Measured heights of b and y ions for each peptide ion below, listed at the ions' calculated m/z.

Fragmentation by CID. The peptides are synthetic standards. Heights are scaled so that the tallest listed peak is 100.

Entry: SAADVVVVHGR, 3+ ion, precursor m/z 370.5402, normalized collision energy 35
159.076  19 "b2"
175.119  2 "y1"
185.103  2 "y3^2"
230.114  3 "b3"
232.140  1 "y2"
234.638  1 "y4^2"
284.172  2 "y5^2"
333.706  4 "y6^2"
345.140  2 "b4"
369.199  1 "y3"
383.240  8 "y7^2"
439.740  1 "b9^2"
440.754  14 "y8^2"
444.209  2 "b5"
468.251  3 "b10^2"
468.268  3 "y4"
476.272  100 "y9^2"
511.791  4 "y10^2"
543.277  1 "b6"
567.336  2 "y5"
642.346  1 "b7"
666.405  1 "y6"
741.414  1 "b8"
765.473  1 "y7"
880.500  1 "y8"

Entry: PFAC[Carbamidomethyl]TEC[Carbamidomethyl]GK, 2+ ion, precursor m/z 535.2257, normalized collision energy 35
204.134  1 "y2"
245.128  23 "b2"
247.107  1 "y4^2"
316.166  10 "b3"
364.165  10 "y3"
377.647  1 "y6^2"
413.165  1 "y7^2"
476.196  5 "b4"
486.699  6 "y8^2"
493.208  6 "y4"
577.244  1 "b5"
594.255  10 "y5"
706.286  4 "b6"
754.286  26 "y6"
825.323  100 "y7"
866.317  3 "b7"
923.339  2 "b8"
972.391  19 "y8"

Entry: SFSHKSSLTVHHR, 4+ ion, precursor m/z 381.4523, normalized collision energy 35
156.593  1 "y2^2"
175.119  4 "y1"
183.440  1 "y4^3"
217.122  1 "y5^3"
225.122  6 "y3^2"
230.103  1 "b4^2"
235.108  8 "b2"
274.656  1 "y4^2"
283.828  1 "y7^3"
292.152  1 "b8^3"
294.150  2 "b5^2"
312.178  5 "y2"
312.839  2 "y8^3"
322.140  1 "b3"
325.180  2 "y5^2"
325.835  1 "b9^3"
337.666  1 "b6^2"
355.537  6 "y9^3"
381.182  1 "b7^2"
381.722  1 "y6^2"
401.223  8 "y10^3"
404.544  3 "b11^3"
425.238  6 "y7^2"
430.234  100 "y11^3"
437.725  1 "b8^2"
449.237  4 "y3"
450.230  6 "b12^3"
468.754  9 "y8^2"
479.257  17 "y12^3"
488.248  1 "b9^2"
532.802  6 "y9^2"
537.783  2 "b10^2"
548.305  1 "y4"
587.294  1 "b5"
601.331  1 "y10^2"
606.312  3 "b11^2"
649.353  1 "y5"
674.326  1 "b6"
761.358  1 "b7"
762.437  1 "y6"
874.442  1 "b8"
936.501  1 "y8"
975.489  1 "b9"

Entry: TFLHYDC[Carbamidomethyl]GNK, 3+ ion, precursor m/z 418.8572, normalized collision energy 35
131.081  1 "y2^2"
147.113  1 "y1"
239.608  1 "y4^2"
249.123  3 "b2"
250.137  1 "b4^2"
261.156  37 "y2"
297.121  1 "y5^2"
318.177  1 "y3"
378.653  1 "y6^2"
389.182  1 "b6^2"
447.182  5 "y7^2"
469.197  1 "b7^2"
478.208  27 "y4"
499.266  1 "b4"
503.724  36 "y8^2"
554.729  1 "b9^2"
577.258  100 "y9^2"
593.235  1 "y5"
662.330  1 "b5"
756.298  2 "y6"
893.357  1 "y7"
937.387  1 "b7"

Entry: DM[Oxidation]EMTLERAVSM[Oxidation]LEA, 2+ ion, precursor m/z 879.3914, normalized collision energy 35
263.070  1 "b2"
332.182  2 "y3"
392.112  1 "b3"
479.217  1 "y4"
511.253  1 "y9^2"
523.153  1 "b4"
547.236  1 "b9^2"
566.249  6 "y5"
596.770  4 "b10^2"
618.319  1 "y11^2"
624.200  1 "b5"
640.286  1 "b11^2"
665.317  3 "y6"
713.804  14 "b12^2"
736.355  3 "y7"
737.284  2 "b6"
748.360  5 "y13^2"
770.346  14 "b13^2"
821.878  6 "y14^2"
834.867  100 "b14^2"
892.456  1 "y8"
1021.498  1 "y9"
1022.428  2 "b8"
1093.465  4 "b9"
1134.582  1 "y10"
1192.534  23 "b10"
1235.630  1 "y11"
1279.566  3 "b11"
1366.671  1 "y12"
1426.601  8 "b12"
1539.685  2 "b13"
1668.728  1 "b14"

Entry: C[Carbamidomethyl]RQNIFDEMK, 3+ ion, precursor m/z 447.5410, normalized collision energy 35
139.580  1 "y2^2"
147.113  4 "y1"
159.073  1 "b2^2"
204.102  1 "y3^2"
223.102  1 "b3^2"
278.153  6 "y2"
280.124  11 "b4^2"
317.139  3 "b2"
335.149  13 "y5^2"
336.666  62 "b5^2"
391.691  9 "y6^2"
407.196  4 "y3"
410.200  12 "b6^2"
467.714  4 "b7^2"
512.742  1 "y8^2"
522.223  25 "y4"
532.235  11 "b8^2"
559.241  31 "b4"
590.793  2 "y9^2"
597.755  3 "b9^2"
669.291  100 "y5"
672.325  11 "b5"
782.375  2 "y6"
819.393  1 "b6"
896.418  1 "y7"
934.420  1 "b7"
1063.463  1 "b8"

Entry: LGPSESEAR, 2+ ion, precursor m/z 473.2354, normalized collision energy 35
171.113  1 "b2"
175.119  1 "y1"
246.156  4 "y2"
268.166  1 "b3"
296.140  1 "y5^2"
339.656  1 "y6^2"
355.198  1 "b4"
375.199  1 "y3"
388.183  100 "y7^2"
416.693  13 "y8^2"
462.231  7 "y4"
484.240  1 "b5"
571.272  1 "b6"
591.273  5 "y5"
678.305  4 "y6"
700.315  1 "b7"
771.352  1 "b8"
775.358  5 "y7"
832.380  5 "y8"

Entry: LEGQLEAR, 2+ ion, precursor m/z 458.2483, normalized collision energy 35
175.119  2 "y1"
243.134  35 "b2"
244.645  1 "y4^2"
246.156  10 "y2"
300.155  3 "b3"
337.185  1 "y6^2"
375.199  13 "y3"
401.706  2 "y7^2"
428.214  6 "b4"
488.283  19 "y4"
541.298  4 "b5"
616.341  4 "y5"
670.341  4 "b6"
673.363  100 "y6"
741.378  1 "b7"
802.405  8 "y7"